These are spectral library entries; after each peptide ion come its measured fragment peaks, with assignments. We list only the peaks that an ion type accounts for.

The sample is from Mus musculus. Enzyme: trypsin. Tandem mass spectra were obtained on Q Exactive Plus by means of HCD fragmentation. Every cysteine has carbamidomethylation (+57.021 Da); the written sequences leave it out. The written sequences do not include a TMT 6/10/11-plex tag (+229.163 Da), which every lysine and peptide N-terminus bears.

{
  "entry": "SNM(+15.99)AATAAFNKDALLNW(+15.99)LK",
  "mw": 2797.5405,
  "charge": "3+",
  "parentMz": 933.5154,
  "x": [120.081, 230.169, 289.206, 317.201, 376.274, 431.244, 489.358, 514.280, 585.317, 656.354, 673.420, 691.430, 757.400, 805.475, 828.434, 848.935, 884.459, 884.960, 899.472, 912.183, 912.518, 918.555, 927.511, 927.847, 940.996, 989.572, 1031.649, 1046.537, 1054.558, 1102.677, 1111.137, 1217.705],
  "RelativeIntensity": [34, 703, 63, 83, 305, 87, 86, 53, 64, 54, 305, 52, 54, 103, 38, 41, 27, 44, 40, 529, 999, 83, 37, 71, 34, 45, 30, 29, 41, 70, 27, 35],
  "assignment": ["immonium F", "cleaved tag", "a1", "b1", "y1", "b2", "y2", "b3-CH4SO", "b4-CH4SO", "b5-CH4SO", "y3-H2O", "y3", "b6-CH4SO", "y4", "b7-CH4SO", "b12++", "b13++", "b13++ 13C", "b8-CH4SO", "parent-CH4SO+++", "parent-CH4SO+++ 13C", "y5", "parent-H2O+++", "parent-NH3+++", "b14++", "y13++", "y6", "b9-CH4SO", "b16++", "y7", "y16++", "y8"]
}
Estimated probability: 0.90